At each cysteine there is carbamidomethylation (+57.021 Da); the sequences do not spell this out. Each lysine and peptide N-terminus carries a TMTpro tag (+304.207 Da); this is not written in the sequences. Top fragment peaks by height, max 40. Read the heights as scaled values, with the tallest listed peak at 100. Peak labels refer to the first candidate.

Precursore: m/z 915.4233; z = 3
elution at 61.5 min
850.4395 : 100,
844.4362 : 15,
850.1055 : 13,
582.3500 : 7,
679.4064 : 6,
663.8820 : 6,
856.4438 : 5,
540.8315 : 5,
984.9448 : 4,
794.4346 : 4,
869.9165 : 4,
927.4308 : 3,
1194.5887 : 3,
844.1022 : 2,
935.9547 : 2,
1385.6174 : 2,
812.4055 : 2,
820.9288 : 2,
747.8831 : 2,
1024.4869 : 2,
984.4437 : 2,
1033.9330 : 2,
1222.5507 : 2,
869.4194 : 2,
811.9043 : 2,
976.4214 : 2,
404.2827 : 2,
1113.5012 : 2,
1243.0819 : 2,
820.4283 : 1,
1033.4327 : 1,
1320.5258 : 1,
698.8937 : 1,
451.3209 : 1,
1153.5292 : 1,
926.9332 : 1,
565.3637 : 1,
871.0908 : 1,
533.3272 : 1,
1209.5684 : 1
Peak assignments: 582.3500 (b5-H3PO4 2+), 679.4064 (y3), 663.8820 (b6-H3PO4 2+), 540.8315 (b4 2+), 984.9448 (b11-H3PO4 2+ isotope), 794.4346 (y4), 1385.6174 (y9-H3PO4), 812.4055 (b8-H3PO4 2+ isotope), 1024.4869 (y6), 984.4437 (b11-H3PO4 2+), 1033.9330 (b11 2+ isotope), 1222.5507 (y8-H3PO4), 869.4194 (b9-H3PO4 2+), 811.9043 (b8-H3PO4 2+), 404.2827 (b1), 1033.4327 (b11 2+), 1320.5258 (y8), 451.3209 (y1), 1153.5292 (y7), 926.9332 (b10-H3PO4 2+), 565.3637 (y2), 533.3272 (b2)
Putative peptide: VEKDT(ph)YS(ph)EDDDNNK
Reliability: 0.99
Modified residues: phosphorylation on T5 and phosphorylation on S7 | Calculated mass: 2743.2449 Da | Backbone bonds with an ion: 10 of 13 | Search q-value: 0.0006 | Measured neutral mass: 2743.248 Da | Order not fixed by the main ion series: K3-D4, T5-Y6

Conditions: The sample is from Plasmodium falciparum 3D7. The study examines how stimulation loop phosphorylation (T695) and cGMP binding regulate the Plasmodium falciparum cGMP-dependent protein kinase PKG during egress. Schizonts from a PKG-GFP control line and rapamycin-treated T695A and T695E mutant lines were synchronised with compound 2, released for 15 minutes, and profiled by TMTpro 18-plex phosphoproteomics. All conditions are mixed in each run. Conditions of this sample: strain: 3D7; material: schizonts; treatment: compound 2 for 2 h then washout for 15 min; extract: phosphopeptides (SMOAC TiO2 and Fe-NTA), high pH reversed-phase fraction; tmt mix: PKG-GFP control, pkg T695A and pkg T695E lines (rapamycin treated), 3 biological x 2 technical replicates; fraction: 4. Protease: trypsin. Note that the data were acquired on Orbitrap Eclipse with CID fragmentation.